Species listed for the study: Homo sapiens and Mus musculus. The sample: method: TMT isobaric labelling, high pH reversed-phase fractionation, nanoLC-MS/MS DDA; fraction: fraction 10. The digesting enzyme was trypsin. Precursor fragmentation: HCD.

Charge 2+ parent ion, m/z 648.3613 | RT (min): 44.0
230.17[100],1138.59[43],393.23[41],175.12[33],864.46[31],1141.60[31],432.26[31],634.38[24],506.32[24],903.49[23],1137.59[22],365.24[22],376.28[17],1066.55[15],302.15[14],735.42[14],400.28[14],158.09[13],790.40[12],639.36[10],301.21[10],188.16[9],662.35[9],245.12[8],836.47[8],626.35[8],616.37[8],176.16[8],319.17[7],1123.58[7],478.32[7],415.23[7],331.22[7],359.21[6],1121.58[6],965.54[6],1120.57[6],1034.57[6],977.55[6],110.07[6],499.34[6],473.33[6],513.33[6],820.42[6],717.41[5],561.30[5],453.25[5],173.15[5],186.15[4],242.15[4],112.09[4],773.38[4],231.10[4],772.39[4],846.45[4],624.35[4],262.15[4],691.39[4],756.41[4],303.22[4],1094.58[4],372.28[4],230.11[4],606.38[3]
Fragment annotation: 230.17 -> whole tag, 393.23 -> b1, 175.12 -> y1, 864.46 -> b5, 432.26 -> y4, 634.38 -> b3, 506.32 -> b2, 903.49 -> y8, 365.24 -> a1, 302.15 -> y3-NH3, 735.42 -> b4, 158.09 -> y1-NH3, 790.40 -> y7, 639.36 -> parent-H2O++, 662.35 -> y6, 245.12 -> y2-NH3, 836.47 -> a5, 616.37 -> b3-H2O, 319.17 -> y3, 478.32 -> a2, 415.23 -> y4-NH3, 1034.57 -> b7, 977.55 -> b6, 717.41 -> b4-H2O, 561.30 -> y5, 242.15 -> int. IQ, 112.09 -> immonium R-NH3, 773.38 -> y7-NH3, 231.10 -> int. TE, 772.39 -> y7-H2O, 846.45 -> b5-H2O, 262.15 -> y2, 230.11 -> int. QT, 606.38 -> a3
Proposed sequence: (+229.16)-YIQTELGSR
Certainty: 0.99
Other possibilities: none close
PTMs: a TMT 6/10/11-plex tag on the N-terminus | Molecular formula: C54[13C]4H95N14[15N]O18 | Calculated monoisotopic mass: 1294.7084 Da | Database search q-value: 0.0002 | Precursor neutral mass: 1294.708 Da | Order not shown by the fragments: none